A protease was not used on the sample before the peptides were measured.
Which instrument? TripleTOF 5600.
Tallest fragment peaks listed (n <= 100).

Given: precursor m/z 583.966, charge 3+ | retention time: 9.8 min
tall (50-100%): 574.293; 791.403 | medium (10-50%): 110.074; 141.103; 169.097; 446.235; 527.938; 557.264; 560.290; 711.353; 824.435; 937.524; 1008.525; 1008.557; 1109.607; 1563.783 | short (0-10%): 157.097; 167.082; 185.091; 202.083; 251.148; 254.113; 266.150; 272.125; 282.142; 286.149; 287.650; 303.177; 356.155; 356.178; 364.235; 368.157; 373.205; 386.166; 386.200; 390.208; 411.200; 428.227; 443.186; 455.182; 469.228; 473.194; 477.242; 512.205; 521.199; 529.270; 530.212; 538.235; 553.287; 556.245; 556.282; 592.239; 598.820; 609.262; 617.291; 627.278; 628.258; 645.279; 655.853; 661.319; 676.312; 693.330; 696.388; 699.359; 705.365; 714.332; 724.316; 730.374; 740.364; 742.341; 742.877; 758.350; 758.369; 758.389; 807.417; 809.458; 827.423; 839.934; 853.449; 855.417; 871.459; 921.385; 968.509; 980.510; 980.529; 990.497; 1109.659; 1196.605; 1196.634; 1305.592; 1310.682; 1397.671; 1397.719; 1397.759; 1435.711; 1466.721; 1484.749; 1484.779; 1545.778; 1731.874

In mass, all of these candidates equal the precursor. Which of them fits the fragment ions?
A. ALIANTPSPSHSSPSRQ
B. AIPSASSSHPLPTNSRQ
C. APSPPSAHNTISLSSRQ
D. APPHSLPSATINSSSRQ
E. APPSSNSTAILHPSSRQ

E: APPSSNSTAILHPSSRQ.

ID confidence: 99%
Fragment annotation: 110.074 -> H immonium; 141.103 -> a2; 157.097 -> int. PS-CO; 167.082 -> int. PS-H2O; 169.097 -> b2; 185.091 -> int. PS; 202.083 -> int. SN; 251.148 -> int. LH; 254.113 -> int. PSS-H2O; 266.150 -> b3; 272.125 -> int. PSS; 282.142 -> int. PPS; 286.149 -> y2-NH3; 287.650 -> y5^2; 303.177 -> y2; 356.178 -> y6^2; 364.235 -> int. ILH; 373.205 -> int. STAI; 386.166 -> int. PSSN; 390.208 -> y3; 428.227 -> int. PSSR; 473.194 -> int. PSSNS; 477.242 -> y4; 527.938 -> y15^3; 556.282 -> y5-H2O; 557.264 -> y5-NH3; 560.290 -> y16^3; 574.293 -> y5; 598.820 -> y11^2; 655.853 -> y12^2; 699.359 -> y13^2; 711.353 -> y6; 714.332 -> a8; 724.316 -> b8-H2O; 742.341 -> b8; 742.877 -> y14^2; 791.403 -> y15^2; 807.417 -> y7-NH3; 824.435 -> y7; 839.934 -> y16^2; 937.524 -> y8; 1008.557 -> y9; 1109.607 -> y10; 1196.634 -> y11; 1310.682 -> y12; 1397.719 -> y13; 1466.721 -> y14-H2O; 1484.749 -> y14; 1563.783 -> y15-H2O